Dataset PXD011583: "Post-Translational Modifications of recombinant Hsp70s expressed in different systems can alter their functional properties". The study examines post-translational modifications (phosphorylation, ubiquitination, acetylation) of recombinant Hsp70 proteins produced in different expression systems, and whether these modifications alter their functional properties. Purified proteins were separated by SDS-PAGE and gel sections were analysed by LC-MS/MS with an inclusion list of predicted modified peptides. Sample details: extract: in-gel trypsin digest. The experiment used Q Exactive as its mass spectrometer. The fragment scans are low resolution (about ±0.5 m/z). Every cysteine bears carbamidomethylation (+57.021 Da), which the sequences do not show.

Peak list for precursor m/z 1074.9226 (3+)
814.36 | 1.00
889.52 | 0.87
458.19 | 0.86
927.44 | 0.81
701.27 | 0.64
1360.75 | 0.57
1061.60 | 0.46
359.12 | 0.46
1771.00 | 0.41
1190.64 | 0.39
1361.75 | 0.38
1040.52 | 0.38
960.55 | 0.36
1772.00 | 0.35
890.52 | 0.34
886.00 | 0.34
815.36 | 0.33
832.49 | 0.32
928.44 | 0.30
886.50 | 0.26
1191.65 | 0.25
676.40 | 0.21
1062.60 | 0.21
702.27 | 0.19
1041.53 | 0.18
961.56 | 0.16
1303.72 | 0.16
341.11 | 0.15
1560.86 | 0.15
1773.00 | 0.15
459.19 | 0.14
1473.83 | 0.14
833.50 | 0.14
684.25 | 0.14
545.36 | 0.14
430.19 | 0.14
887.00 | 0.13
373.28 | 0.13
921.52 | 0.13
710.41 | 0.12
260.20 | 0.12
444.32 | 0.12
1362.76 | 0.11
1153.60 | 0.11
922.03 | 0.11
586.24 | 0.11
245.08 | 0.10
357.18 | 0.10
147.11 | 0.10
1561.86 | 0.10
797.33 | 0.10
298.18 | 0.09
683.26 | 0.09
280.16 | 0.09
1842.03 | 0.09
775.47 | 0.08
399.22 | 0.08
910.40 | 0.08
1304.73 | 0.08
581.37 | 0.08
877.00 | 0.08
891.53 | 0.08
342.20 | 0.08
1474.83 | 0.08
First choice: no confident match
Measured neutral mass: 3221.746 Da